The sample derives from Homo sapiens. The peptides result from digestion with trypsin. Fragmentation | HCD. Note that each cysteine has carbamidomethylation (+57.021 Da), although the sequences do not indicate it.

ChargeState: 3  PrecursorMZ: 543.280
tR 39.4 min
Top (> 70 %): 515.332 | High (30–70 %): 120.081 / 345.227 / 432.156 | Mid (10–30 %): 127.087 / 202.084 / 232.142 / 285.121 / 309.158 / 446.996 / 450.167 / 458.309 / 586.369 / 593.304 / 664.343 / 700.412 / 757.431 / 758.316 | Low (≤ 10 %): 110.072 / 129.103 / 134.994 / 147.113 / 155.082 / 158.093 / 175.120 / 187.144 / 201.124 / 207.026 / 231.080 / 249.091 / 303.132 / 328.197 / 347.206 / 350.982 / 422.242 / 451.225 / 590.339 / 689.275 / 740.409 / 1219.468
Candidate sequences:
* SNTM(ox)PPNLGNAGLLGR (0.99)
Mods: oxidation on M4
Elemental formula: C67H114N22O23S
Bond coverage: 12 of 15
Source protein: SH3KBP1-binding protein 1 (SHKBP1, Q8TBC3)
Residues: 161-176
Species: Homo sapiens
Matched peaks: y1-NH3 158.093, y1 175.120, b2 202.084, internal-TM(ox)-H2O 231.080, y2 232.142, internal-TM(ox) 249.091, b3-H2O 285.121, b3 303.132, internal-PPN 309.158, y3-NH3 328.197, y3 345.227, internal-PPNL 422.242, b4-H2O 432.156, b4 450.167, y4 458.309, y5 515.332, y6 586.369, internal-PPNLGN 593.304, y7 700.412, y8-NH3 740.409, y8 757.431, b7 758.316